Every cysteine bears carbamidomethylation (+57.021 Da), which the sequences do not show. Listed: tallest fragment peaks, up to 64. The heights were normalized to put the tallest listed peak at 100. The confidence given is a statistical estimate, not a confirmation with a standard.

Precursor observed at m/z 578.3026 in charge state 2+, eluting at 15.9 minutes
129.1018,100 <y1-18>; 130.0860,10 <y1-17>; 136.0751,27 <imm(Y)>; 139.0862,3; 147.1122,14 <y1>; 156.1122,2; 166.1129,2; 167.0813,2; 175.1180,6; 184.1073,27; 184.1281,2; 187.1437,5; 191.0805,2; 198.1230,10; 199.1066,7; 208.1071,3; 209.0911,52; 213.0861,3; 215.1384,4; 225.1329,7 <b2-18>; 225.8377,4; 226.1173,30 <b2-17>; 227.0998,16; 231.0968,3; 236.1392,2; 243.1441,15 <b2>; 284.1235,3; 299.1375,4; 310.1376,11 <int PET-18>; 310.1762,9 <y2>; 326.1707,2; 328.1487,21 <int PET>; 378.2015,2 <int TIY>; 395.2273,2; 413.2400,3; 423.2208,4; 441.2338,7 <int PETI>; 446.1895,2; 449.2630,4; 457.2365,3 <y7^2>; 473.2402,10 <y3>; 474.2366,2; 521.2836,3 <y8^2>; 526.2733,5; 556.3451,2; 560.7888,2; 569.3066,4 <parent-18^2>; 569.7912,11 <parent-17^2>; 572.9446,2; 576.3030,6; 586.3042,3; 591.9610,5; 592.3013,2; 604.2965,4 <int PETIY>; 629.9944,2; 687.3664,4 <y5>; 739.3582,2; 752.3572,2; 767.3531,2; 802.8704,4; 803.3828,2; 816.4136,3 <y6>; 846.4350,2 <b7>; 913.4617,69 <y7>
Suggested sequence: NKPETIYYK
Est. probability: 0.99
Modifications: none
Formula: C54H82N12O16
Calculated mass: 1154.5972 Da
Precursor error: -5.6 ppm
Matched intensity: 63%
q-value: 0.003
Source protein: Bromodomain-containing protein 7 (BRD7, Q9NPI1)
Taxon: Homo sapiens
Neutral mass: 1154.591 Da
Residues the ladder does not order: T5-I6

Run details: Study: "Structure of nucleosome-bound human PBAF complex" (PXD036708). The sample comes from Homo sapiens. Sample conditions: strain: Expi293F; material: purified recombinant PBAF complex bound to acetylated nucleosome; treatment: DSS cross-linking with ADP-BeF3. enzyme=trypsin. Instrument = Q Exactive; fragmentation = HCD.